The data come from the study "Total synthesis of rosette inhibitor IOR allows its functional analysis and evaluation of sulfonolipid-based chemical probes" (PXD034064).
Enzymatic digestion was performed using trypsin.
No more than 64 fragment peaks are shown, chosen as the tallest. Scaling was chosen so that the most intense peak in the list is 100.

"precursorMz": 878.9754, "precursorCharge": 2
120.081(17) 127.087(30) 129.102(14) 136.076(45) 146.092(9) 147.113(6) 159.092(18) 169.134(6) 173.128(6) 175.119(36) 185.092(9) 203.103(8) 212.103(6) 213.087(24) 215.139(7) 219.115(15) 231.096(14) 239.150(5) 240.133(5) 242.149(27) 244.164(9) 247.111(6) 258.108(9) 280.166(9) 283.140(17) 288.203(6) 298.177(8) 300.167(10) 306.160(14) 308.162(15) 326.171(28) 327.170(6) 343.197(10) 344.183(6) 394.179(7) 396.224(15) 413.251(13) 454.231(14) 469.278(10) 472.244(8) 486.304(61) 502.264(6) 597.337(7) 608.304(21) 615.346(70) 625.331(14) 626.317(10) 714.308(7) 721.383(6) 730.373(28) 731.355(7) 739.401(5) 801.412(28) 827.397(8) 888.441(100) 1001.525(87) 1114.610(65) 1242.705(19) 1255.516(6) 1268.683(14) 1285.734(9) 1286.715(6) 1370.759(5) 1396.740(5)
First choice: ETIQK[Carbamyl]LLSADEPTLR (fairly high, 90%)
Chemical formula: C75H129N21O27; Theoretical neutral mass: 1755.9367 Da; Matched intensity: 64%; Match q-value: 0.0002
What each peak is:
175.119  y1
203.103  a2
213.087  b2-H2O
215.139  TI internal
231.096  b2
242.149  IQ internal
288.203  y2
300.167  QK[Carbamyl] internal
326.171  b3-H2O
343.197  TIQ internal
344.183  b3
413.251  IQK[Carbamyl] internal
454.231  b4-H2O
469.278  y4-NH3
472.244  b4
486.304  y4
597.337  y5-H2O
615.346  y5
625.331  b5-H2O
626.317  b5-NH3
730.373  y6
739.401  b6-NH3
801.412  y7
888.441  y8
1001.525  y9
1114.610  y10
1268.683  y11-NH3
1396.740  y12-NH3